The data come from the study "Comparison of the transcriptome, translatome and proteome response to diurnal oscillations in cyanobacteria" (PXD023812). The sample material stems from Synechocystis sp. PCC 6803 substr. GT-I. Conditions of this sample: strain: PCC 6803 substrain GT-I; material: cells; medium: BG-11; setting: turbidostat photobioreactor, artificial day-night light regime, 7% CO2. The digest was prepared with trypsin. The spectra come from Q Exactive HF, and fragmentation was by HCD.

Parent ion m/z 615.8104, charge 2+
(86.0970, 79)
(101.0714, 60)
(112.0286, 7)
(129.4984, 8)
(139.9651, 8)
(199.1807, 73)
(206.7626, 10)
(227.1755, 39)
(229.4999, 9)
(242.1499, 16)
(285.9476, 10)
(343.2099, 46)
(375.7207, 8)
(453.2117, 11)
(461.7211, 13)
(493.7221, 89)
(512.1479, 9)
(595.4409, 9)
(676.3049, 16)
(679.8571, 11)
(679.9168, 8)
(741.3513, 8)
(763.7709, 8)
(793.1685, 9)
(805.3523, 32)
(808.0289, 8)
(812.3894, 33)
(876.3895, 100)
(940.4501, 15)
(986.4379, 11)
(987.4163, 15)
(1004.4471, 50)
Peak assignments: y3 +PAR 343.21 | y6 +DM(ox)A 676.30 | y7 +E 805.35 | y8 +A 876.39 | y9 +Q 1004.45 | b2 +IL 227.18 | y7-64 741.35 | y8-64 812.39 | y9-64 940.45 | y9-18 986.44 | y9-17 987.42 | y9-18^2 493.72 | a2 199.18 | int LQ 242.15 | imm. L/I 86.10 | imm. Q 101.07
Match: ILQAEDM(ox)APAR (confidence 99%)
Calculated mass: 1229.6074 Da
Precursor mass error: -1.0 ppm
Matched intensity: 82%
Cleavages seen: 5 of 10
Protein: Deoxyribodipyrimidine photo-lyase (phrA, Q55081)
Species: Synechocystis sp.
Neutral mass: 1229.606 Da
Residues whose order the peaks leave open: D6-A8, P9-R11